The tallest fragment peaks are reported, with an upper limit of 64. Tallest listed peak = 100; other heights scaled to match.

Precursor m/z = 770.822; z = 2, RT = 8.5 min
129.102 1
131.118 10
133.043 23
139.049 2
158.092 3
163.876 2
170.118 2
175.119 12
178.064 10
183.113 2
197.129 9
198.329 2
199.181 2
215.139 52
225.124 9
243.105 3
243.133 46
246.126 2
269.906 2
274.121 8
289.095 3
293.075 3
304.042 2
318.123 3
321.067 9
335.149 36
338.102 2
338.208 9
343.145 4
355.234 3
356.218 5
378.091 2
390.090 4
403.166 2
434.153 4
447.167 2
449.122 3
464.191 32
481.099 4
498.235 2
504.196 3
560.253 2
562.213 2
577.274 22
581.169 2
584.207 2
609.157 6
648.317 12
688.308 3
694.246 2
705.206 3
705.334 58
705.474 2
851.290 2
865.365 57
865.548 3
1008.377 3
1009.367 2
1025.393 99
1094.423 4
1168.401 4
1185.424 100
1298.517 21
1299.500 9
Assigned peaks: 1185.424 y9; 1025.393 y8; 705.334 y6; 865.365 y7; 215.139 a2; 243.133 b2; 335.149 y2; 464.191 y3; 133.043 immonium C(cam); 577.274 y4; 1298.517 y10; 648.317 y5; 175.119 y1; 225.124 b2-H2O; 321.067 int C(+57.02)C(+57.02); 338.208 b3-H2O; 274.121 int LC(+57.02); 356.218 b3; 1168.401 y9-NH3; 481.099 int C(+57.02)C(+57.02)C(+57.02); 434.153 int LC(+57.02)C(+57.02); 1008.377 y8-NH3; 318.123 y2-NH3; 289.095 int C(+57.02)GA; 688.308 y6-NH3; 293.075 int C(+57.02)C(+57.02)-CO; 158.092 y1-NH3; 504.196 y8-H2O++; 403.166 int IEC(+57.02); 447.167 y3-NH3; 378.091 int C(+57.02)C(+57.02)G; 584.207 y9-H2O++; 498.235 b4-H2O; 560.253 y4-NH3; 246.126 int LC(+57.02)-CO
Match: ELLC(+57.02)C(+57.02)C(+57.02)GAIEC(+57.02)R
Posterior probability: 99%
Molecular formula: C59H101N19O21S4 | Theoretical neutral mass: 1539.6302 Da | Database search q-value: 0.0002 | Observed mass: 1539.629 Da | Order not fixed by the main ion series: E1-L2

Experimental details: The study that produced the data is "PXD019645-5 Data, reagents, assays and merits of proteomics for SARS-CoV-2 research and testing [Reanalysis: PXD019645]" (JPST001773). Proteins were proteolysed with trypsin. The mass spectrometer was Orbitrap Fusion Lumos.